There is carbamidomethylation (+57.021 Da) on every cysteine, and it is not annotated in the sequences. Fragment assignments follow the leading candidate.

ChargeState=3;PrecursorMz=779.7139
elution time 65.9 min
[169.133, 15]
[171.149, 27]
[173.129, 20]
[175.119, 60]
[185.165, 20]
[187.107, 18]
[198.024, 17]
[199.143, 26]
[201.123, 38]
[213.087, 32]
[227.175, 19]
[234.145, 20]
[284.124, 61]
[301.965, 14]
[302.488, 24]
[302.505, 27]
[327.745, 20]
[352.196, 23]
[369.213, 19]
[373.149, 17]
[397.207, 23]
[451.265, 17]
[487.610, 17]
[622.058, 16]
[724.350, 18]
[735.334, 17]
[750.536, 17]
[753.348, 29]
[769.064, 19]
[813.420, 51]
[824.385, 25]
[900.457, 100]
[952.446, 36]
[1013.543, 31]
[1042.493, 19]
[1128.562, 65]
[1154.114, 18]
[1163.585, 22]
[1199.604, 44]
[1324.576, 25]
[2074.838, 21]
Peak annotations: 175.119 (y1 +R); 451.265 (y3 +YL); 813.420 (y6 +SQF); 900.457 (y7 +S); 1013.543 (y8 +L); 1128.562 (y9 +D); 1199.604 (y10 +A); 352.196 (b3 +TLH); 753.348 (b7); 824.385 (b8 +A); 952.446 (b9 +Q); 1324.576 (b12 +WAD); 735.334 (b7-H2O); 173.129 (int. LS-CO); 201.123 (int. LS); 373.149 (int. WAD)
Candidates, best first:
1) TLHDQGTAQWADLSSQFYLR	99%
Elemental formula: C104H153N29O33; Calculated monoisotopic mass: 2336.1186 Da; Share of listed intensity explained: 52%; Backbone bonds with an ion: 11 of 19; Organism: Homo sapiens; Measured neutral mass: 2336.120 Da; Specificity: one end was not made by the enzyme

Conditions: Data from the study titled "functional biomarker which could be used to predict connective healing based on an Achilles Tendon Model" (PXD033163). Organism(s): Homo sapiens. Conditions of this sample: material: Achilles tendon biopsy; clinical group: acute Achilles tendon rupture; method: C18 nanoLC, Q Exactive HF, data-dependent HCD. Protein digestion was performed with trypsin. Fragmented by HCD.